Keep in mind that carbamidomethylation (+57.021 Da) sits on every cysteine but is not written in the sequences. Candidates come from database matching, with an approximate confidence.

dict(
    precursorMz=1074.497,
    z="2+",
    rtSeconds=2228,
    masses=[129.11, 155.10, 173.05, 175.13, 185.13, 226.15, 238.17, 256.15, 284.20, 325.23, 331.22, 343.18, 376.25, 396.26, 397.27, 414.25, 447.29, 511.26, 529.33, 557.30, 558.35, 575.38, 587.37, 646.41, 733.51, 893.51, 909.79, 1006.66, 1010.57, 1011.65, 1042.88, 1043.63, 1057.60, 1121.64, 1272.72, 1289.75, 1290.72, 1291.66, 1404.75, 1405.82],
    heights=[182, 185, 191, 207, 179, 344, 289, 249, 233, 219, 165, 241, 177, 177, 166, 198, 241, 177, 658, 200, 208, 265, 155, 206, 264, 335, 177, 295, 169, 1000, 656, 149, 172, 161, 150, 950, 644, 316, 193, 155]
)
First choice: ATASPSASADPADLCSAQATQK - 0.99
Chemical formula: C86H142N26O36S | Theoretical neutral mass: 2146.9801 Da | Bond coverage: 12 of 21 | Protein match: Uncharacterized protein (TGME49_248130, S8EVD1) | Position in protein: 354-375 | Protein's organism: Toxoplasma gondii
Fragment matches: y12 1289.75, y12 13C 1290.72, b3-H2O 226.15, y8 893.51, y9 1006.66, y5 575.38, y7 733.51, y4 447.29, a7 or y5-NH3 558.35, y6 646.41, y5-H2O 557.30, y13 1404.75, b2 173.05, b2-H2O 155.10, y1-H2O 129.11, y3 376.25, y18^2+ 909.79, b4 331.22, y10 1121.64, y13 13C 1405.82, y12-NH3 1272.72

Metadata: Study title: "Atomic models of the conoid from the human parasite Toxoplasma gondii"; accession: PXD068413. The sample comes from Toxoplasma gondii. Proteins were proteolysed with trypsin. Source instrument: Orbitrap Eclipse. Fragment m/z values are accurate only to about 0.5.